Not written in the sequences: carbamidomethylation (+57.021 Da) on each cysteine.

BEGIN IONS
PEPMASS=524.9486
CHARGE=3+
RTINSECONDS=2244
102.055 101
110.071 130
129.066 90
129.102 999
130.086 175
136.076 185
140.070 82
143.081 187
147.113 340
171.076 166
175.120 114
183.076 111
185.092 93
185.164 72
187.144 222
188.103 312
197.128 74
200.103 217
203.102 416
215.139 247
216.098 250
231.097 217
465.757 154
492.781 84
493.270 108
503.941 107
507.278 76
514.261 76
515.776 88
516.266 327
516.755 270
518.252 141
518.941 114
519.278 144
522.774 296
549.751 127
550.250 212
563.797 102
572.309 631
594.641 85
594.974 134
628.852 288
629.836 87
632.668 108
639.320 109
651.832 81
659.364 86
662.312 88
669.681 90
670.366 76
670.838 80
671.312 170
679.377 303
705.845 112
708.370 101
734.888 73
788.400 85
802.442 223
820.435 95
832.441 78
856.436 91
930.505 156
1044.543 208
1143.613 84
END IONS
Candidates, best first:
1. NTTIVNGAGDKQNIK 99%
Chemical formula: C65H113N21O24
Monoisotopic mass: 1571.8267 Da
Precursor error: -1.8 ppm
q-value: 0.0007
From protein: Chaperonin GroEL (groL, A0A139LU47)
Position in protein: 329-343
Observed mass: 1571.824 Da
Cleavage: one end was not made by the enzyme
Residues the ladder does not order: N1-T2, G7-A8, G9-I14
Interpreted peaks: 129.102: y1-H2O, 130.086: y1-NH3, 147.113: y1, 188.103: a2, 216.098: b2, 465.757: y9 2+, 514.261: y10-NH3 2+, 518.941: prec-H2O 3+, 519.278: prec-NH3 3+, 522.774: y10 2+, 563.797: y11-NH3 2+, 572.309: y11 2+, 628.852: y12 2+, 670.366: y13-H2O 2+, 679.377: y13 2+, 802.442: y7, 930.505: y9, 1044.543: y10, 1143.613: y11

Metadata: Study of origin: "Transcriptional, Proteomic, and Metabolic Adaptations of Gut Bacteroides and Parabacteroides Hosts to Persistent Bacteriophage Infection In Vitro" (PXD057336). The protein sample was treated with trypsin for digestion. Note that the data were acquired on Orbitrap Exploris 480 with HCD fragmentation.